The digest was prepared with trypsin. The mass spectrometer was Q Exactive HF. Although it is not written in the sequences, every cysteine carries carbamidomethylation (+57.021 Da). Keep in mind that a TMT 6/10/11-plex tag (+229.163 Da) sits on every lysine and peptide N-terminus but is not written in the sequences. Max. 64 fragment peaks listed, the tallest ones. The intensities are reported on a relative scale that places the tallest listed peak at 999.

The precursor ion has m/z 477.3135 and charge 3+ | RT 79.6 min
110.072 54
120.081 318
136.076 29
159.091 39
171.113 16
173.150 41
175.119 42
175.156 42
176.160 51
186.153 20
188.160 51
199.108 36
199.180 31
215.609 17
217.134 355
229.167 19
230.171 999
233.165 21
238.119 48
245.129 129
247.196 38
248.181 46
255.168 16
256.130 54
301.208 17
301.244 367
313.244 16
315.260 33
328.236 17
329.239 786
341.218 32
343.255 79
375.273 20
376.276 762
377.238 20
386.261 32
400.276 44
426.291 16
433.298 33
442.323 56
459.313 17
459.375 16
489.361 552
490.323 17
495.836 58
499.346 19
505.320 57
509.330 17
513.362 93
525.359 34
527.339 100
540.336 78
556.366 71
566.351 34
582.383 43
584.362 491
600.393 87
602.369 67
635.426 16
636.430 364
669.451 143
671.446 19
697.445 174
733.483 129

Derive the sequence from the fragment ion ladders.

Precursor m/z = 477.3135, charge = 3+, neutral mass = 1428.919 Da.

y series, C-terminal residue first, counted from water plus a proton (19.018):
y1 376.276: +357.258 = K(+229.16)
y2 489.361: +113.085 = L/I
y3 636.430: +147.069 = F
y4 733.483: +97.053 = P
Mass difference, last y ion to MH+: 696.44 = residues left unassigned

Beginning at a proton (1.007), read the b ions from the N-terminus:
b1 329.239: +328.232 = V with the terminal +229.16
b2 426.291: +97.052 = P
b3 527.339: +101.048 = T
b4 584.362: +57.023 = G
b5 697.445: +113.083 = L/I

VPTGLPFIK matches; calculated mass 1428.911 Da. The mass differences alone cannot distinguish L from I.

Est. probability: 0.99
Peak annotations: 120.081 = immonium F, 171.113 = internal GL, 199.108 = internal PT, 217.134 = internal PF-CO, 230.171 = cleaved tag, 238.119 = internal PTG-H2O, 245.129 = internal PF, 256.130 = internal PTG, 301.244 = a1, 329.239 = b1, 376.276 = y1, 426.291 = b2, 489.361 = y2, 499.346 = a3, 509.330 = b3-H2O, 527.339 = b3, 556.366 = a4, 566.351 = b4-H2O, 584.362 = b4, 636.430 = y3, 669.451 = a5, 697.445 = b5, 733.483 = y4